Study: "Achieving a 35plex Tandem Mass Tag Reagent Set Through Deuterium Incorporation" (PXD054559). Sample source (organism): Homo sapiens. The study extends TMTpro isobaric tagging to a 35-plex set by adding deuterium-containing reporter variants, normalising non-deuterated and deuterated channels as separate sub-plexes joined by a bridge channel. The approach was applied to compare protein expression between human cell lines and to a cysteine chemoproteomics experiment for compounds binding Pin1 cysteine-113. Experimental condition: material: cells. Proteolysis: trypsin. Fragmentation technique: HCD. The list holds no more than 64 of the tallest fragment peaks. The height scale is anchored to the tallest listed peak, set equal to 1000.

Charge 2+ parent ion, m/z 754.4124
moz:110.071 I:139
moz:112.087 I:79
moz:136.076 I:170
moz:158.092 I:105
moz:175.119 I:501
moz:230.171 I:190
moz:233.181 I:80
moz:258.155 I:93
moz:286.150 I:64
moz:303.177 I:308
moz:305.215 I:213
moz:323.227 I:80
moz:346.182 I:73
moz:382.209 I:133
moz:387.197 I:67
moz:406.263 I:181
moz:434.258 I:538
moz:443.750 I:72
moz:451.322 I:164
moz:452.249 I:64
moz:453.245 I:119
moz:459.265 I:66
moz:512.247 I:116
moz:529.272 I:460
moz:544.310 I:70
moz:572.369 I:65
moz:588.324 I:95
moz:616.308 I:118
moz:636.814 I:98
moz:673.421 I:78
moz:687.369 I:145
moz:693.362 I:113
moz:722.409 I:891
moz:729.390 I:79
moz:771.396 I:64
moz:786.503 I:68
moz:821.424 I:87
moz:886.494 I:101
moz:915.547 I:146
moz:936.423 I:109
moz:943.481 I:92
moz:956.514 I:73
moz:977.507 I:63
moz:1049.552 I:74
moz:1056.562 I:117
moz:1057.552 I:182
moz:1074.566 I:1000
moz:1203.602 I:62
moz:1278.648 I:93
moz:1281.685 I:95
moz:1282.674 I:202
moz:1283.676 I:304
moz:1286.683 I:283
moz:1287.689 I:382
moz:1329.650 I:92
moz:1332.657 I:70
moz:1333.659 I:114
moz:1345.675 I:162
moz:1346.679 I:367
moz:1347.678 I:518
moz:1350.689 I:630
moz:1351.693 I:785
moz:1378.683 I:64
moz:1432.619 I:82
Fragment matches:
  175.119 y1 +R
  346.182 y3 +GN
  459.265 y4 +I
  693.362 y6 +AY
  821.424 y7 +Q
  977.507 y9 +GV
  1074.566 y10 +P
  434.258 b1 +[+304.2071]-E
  588.324 b3 +PG
  886.494 b6 +VQA
  1049.552 b7 +Y
  158.092 y1-NH3
  1057.552 y10-NH3
  529.272 y10-NH3(2+)
  406.263 a1
  382.209 int. PGVQ
  453.245 int. PGVQA
  616.308 int. PGVQAY
  112.087 R-NH3 immonium
  136.076 Y immonium
  305.215 intact tag
Best candidate: [+304.2071]-EPGVQAYIGNR (prob. 0.99)
Modified residues: a TMTpro tag on the N-terminus
Calculated monoisotopic mass: 1506.8115 Da
Precursor error: -0.9 ppm
Cleavages seen: 9 of 10
From protein: Phosphatidylinositol 4-kinase beta (PI4KB, Q9UBF8)
Species: Homo sapiens
Measured neutral mass: 1506.810 Da
Residues whose order the peaks leave open: G9-N10